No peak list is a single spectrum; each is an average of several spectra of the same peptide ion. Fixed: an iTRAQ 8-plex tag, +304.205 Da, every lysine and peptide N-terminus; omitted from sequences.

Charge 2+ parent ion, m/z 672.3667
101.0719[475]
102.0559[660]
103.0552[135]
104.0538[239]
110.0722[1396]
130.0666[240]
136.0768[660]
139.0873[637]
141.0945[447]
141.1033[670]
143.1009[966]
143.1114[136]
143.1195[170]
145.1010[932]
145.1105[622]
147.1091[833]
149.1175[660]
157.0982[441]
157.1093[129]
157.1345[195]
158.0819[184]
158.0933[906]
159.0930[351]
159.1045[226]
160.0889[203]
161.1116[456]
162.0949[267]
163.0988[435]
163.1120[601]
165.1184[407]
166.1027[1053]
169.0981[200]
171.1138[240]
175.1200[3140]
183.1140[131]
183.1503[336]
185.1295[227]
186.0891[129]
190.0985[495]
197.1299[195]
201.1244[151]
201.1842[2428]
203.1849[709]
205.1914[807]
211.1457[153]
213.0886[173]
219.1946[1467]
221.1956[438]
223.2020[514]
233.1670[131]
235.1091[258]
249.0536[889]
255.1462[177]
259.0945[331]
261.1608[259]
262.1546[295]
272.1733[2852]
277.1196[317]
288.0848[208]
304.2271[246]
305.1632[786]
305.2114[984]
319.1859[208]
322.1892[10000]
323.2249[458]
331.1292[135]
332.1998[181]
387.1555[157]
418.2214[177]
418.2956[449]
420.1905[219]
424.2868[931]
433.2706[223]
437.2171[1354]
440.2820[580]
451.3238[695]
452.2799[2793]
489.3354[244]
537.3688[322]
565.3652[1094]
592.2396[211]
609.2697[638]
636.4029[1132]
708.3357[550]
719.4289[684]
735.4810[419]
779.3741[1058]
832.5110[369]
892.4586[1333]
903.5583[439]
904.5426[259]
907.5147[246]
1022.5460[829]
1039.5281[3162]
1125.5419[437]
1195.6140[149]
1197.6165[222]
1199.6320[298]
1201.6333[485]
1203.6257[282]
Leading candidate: FLAVGDDFR, 0.99
Modified residues: only the fixed ones
Explained intensity: 45%
Cleavages seen: 7 of 8
Protein match: Bifunctional riboflavin kinase/FMN adenylyltransferase (ribF, P0AG40)
Residues: 120-128
Stretches of unproven order: G5-D6
Assigned peaks:
322.1892: y2
175.1200: y1
452.2799: b1
437.2171: y3
892.4586: y8
636.4029: b3
565.3652: b2
779.3741: y7
305.2114: whole tag
424.2868: a1
158.0933: y1-17
1022.5460: b7
305.1632: y2-17
609.2697: y5
708.3357: y6
157.0982: int. VG
735.4810: b4
537.3688: a2
907.5147: b6
171.1138: int. AV
185.1295: int. LA
420.1905: y3-17
592.2396: y5-17
288.0848: int. GDD
157.1345: int. LA-28
143.1195: int. AV-28
387.1555: int. VGDD
157.1093: y1-18

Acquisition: The sample analysed here came from Escherichia coli. Fragmentation: HCD.